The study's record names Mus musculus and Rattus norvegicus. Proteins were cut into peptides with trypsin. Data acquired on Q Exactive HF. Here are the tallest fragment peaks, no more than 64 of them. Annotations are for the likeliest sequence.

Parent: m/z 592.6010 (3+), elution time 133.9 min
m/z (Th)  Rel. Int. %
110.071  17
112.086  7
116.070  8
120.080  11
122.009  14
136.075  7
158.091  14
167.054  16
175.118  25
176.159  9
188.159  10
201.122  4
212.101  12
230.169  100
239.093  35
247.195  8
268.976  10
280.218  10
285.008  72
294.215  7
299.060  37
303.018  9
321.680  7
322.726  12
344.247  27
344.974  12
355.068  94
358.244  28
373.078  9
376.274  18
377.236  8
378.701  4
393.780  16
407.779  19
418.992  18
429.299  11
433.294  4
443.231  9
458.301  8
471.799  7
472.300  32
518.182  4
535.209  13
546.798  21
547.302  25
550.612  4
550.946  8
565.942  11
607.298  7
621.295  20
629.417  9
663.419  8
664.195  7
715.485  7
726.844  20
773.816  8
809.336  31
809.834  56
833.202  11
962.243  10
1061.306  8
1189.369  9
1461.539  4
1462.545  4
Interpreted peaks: 175.118 -> y1 +R; 535.209 -> y4 +PNC(+45.99); 833.202 -> y6 +C(+45.99)C(+45.99); 962.243 -> y7 +E; 1061.306 -> y8 +V; 1189.369 -> y10 +GA; 294.215 -> b1++ +(+229.16)-K(+229.16); 322.726 -> b2++ +G; 715.485 -> b3 +A; 358.244 -> b3++; 407.779 -> b4++ +V; 472.300 -> b5++ +E; 546.798 -> b6++ +C(+45.99); 621.295 -> b7++ +C(+45.99); 726.844 -> b9++ +PN; 158.091 -> y1-NH3; 518.182 -> y4-NH3; 112.086 -> immonium R-NH3; 230.169 -> whole tag; 547.302 -> b6++ 13C
Peptide candidates: {"(+229.16)-K(+229.16)GAVEC(+45.99)C(+45.99)PNC(+45.99)R": "99%"}
Mods: a TMT 6/10/11-plex tag on the N-terminus, a TMT 6/10/11-plex tag on K1, methylthio (MMTS) blocking on C6, methylthio (MMTS) blocking on C7 and methylthio (MMTS) blocking on C10
Theoretical neutral mass: 1774.7885 Da
Mass error: -4.1 ppm
Share of listed intensity explained: 36%
Measured neutral mass: 1774.781 Da
Residues the ladder does not order: P8-N9